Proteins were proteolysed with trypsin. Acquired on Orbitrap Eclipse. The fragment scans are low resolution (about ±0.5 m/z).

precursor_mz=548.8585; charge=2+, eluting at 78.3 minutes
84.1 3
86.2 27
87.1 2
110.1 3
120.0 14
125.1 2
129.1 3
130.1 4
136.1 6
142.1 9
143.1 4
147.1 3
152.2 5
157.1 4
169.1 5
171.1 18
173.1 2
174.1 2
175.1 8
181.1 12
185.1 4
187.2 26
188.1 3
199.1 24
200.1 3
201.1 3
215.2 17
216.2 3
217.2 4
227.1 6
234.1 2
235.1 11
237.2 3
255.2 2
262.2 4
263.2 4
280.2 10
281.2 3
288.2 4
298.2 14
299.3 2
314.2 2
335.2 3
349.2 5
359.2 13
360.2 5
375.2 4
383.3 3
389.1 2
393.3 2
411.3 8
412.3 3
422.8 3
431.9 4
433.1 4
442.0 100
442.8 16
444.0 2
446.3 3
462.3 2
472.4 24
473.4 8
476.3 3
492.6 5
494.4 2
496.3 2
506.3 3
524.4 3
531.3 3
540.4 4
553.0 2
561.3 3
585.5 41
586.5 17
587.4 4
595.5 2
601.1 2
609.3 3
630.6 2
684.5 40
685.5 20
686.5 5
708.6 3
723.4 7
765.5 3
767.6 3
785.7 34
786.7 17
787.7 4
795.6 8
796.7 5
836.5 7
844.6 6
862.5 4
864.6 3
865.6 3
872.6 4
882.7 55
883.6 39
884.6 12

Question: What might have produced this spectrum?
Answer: LTPTVLLALR, probability 99%

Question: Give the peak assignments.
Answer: 175.1 (y1), 187.2 (a2), 215.2 (b2), 288.2 (y2), 359.2 (y3), 442.0 (y8²⁺), 472.4 (y4), 473.4 (y4 13C), 494.4 (b5-H2O), 585.5 (y5), 586.5 (y5 13C), 684.5 (y6), 685.5 (y6 13C), 785.7 (y7), 786.7 (y7 13C), 864.6 (y8-H2O), 882.7 (y8), 883.6 (y8 13C)

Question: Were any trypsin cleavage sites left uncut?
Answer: It has none.